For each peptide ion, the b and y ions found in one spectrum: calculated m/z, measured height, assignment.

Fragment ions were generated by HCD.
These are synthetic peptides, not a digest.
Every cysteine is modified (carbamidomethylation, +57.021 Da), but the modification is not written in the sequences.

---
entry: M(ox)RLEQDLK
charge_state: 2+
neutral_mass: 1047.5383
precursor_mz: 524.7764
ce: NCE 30
masses: [789.356, 260.197, 147.113, 902.440, 395.182, 546.270, 375.224, 503.282, 674.329, 745.409, 337.668]
heights: [100, 88, 42, 22, 8, 8, 4, 4, 4, 4, 2]
assignment: ["b6", "y2", "y1", "b7", "b6^2+", "b4", "y3", "y4", "b5", "y6", "b5^2+"]

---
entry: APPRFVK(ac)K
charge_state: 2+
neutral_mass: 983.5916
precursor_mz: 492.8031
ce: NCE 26
masses: [457.285, 816.509, 147.113, 838.493, 169.097, 419.750, 317.218, 668.388, 408.758]
heights: [100, 88, 73, 41, 36, 26, 25, 23, 3]
assignment: ["y7^2+", "y6", "y1", "b7", "b2", "b7^2+", "y2", "b6", "y6^2+"]

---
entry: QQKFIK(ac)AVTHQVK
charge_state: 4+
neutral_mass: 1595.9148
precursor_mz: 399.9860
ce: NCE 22
masses: [476.782, 391.730, 612.346, 645.372, 447.606, 356.211, 318.191, 533.324, 306.677, 484.277, 511.299, 711.415, 782.452, 147.113, 355.885, 374.240, 256.153, 404.908, 490.293, 606.859, 451.254]
heights: [100, 92, 29, 27, 20, 18, 17, 16, 14, 14, 14, 11, 10, 9, 8, 7, 5, 5, 5, 5, 2]
assignment: ["y8^2+", "y7^2+", "y5", "b5", "y11^3+", "y6^2+", "y8^3+", "y9^2+", "y5^2+", "b12^3+", "y4", "y6", "y7", "y1", "y9^3+", "y3", "y4^2+", "y10^3+", "y12^3+", "y10^2+", "b11^3+"]

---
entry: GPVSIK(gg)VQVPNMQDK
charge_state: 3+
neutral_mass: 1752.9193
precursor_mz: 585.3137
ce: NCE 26
masses: [732.334, 366.671, 750.896, 650.838, 155.081, 831.403, 923.531, 707.380, 800.430, 254.150, 462.269, 1022.599, 795.472, 959.461, 454.266, 511.803, 635.282, 696.404, 1058.530, 341.182, 147.113, 416.205, 521.239, 262.140, 390.198, 398.240, 617.351]
heights: [100, 31, 18, 16, 15, 15, 14, 9, 9, 8, 8, 8, 7, 7, 5, 5, 5, 5, 5, 4, 3, 3, 3, 2, 2, 2, 1]
assignment: ["y6", "y6^2+", "y12^2+", "y10^2+", "b2", "y7", "b8", "y11^2+", "y13^2+", "b3", "b8^2+", "b9", "b7", "y8", "b5", "b9^2+", "y5", "b6", "y9", "b4", "y1", "y7^2+", "y4", "y2", "y3", "b7^2+", "b11^2+"]

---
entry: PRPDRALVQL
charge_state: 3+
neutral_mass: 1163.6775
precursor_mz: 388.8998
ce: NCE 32
masses: [403.735, 453.269, 517.299, 132.102, 347.193, 311.675, 254.161, 806.463, 260.160, 466.241, 905.532]
heights: [100, 61, 31, 23, 17, 11, 10, 5, 4, 4, 1]
assignment: ["b7^2+", "b8^2+", "b9^2+", "y1", "b6^2+", "b5^2+", "b2", "b7", "y2", "b4", "b8"]

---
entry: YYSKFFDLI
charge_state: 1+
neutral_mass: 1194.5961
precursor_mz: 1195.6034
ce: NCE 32
masses: [689.329, 327.134, 836.398, 951.425, 414.166, 1064.509, 542.261, 782.445, 869.477]
heights: [100, 44, 39, 33, 28, 27, 25, 17, 17]
assignment: ["b5", "b2", "b6", "b7", "b3", "b8", "b4", "y6", "y7"]